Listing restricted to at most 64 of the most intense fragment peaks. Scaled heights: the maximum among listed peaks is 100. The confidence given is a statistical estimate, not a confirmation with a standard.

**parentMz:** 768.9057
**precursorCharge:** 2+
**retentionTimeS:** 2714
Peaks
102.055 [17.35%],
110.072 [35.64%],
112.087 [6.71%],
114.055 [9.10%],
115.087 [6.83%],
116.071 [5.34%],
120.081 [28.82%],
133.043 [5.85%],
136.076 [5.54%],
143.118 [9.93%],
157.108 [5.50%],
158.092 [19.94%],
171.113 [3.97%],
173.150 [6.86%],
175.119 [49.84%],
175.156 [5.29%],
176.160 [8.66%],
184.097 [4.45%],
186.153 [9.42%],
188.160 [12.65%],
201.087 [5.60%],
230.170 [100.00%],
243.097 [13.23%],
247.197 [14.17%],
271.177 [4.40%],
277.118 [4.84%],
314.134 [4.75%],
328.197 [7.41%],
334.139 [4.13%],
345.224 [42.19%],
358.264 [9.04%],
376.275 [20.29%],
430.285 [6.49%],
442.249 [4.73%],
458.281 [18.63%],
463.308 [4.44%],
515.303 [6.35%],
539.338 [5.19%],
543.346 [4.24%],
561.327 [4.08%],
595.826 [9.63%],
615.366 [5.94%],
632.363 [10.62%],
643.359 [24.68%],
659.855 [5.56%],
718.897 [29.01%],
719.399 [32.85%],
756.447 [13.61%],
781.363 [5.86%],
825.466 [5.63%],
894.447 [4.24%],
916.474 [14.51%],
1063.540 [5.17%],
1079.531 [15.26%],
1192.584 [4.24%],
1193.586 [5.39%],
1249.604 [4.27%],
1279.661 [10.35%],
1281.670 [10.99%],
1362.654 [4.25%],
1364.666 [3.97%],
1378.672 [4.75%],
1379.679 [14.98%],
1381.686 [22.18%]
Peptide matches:
* (tmt)-K(succ)GQLC(cam)FEGLR: fairly confident
Mods: a TMT 6/10/11-plex tag on the N-terminus, succinylation on K1 and carbamidomethylation on C5 | Monoisotopic mass: 1535.7969 Da | Error: -0.0 ppm | Backbone bonds with an ion: 9 of 9 | Protein's organism: Mus musculus | Measured neutral mass: 1535.797 Da
Marked peaks:
imm. E: 102.055
imm. R-NH3: 112.087
imm. F: 120.081
imm. C(cam): 133.043
y1-H2O: 157.108
y1-NH3: 158.092
y1: 175.119
cleaved tag: 230.170
y2-NH3: 271.177
y3-NH3: 328.197
int FEG: 334.139
y3: 345.224
a1: 430.285
b1: 458.281
b2: 515.303
a3: 615.366
b3: 643.359
b4: 756.447
y6: 781.363
y7: 894.447
b5: 916.474
b6: 1063.540
y9: 1079.531
b7: 1192.584
b7 isotope: 1193.586
b8: 1249.604

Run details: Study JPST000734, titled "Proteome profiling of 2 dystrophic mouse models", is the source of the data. The biological source of the sample is Mus musculus. Recorded for this sample: strain: C57BL/6 background; material: tibialis anterior muscle; health: mixed: healthy and Duchenne muscular dystrophy models; multiplexed genotypes: wild type, mdx, mdx52 (3 mice each); fraction: IEF fraction 50. The digestion used trypsin. The instrument was Q Exactive, and the fragmentation method was HCD.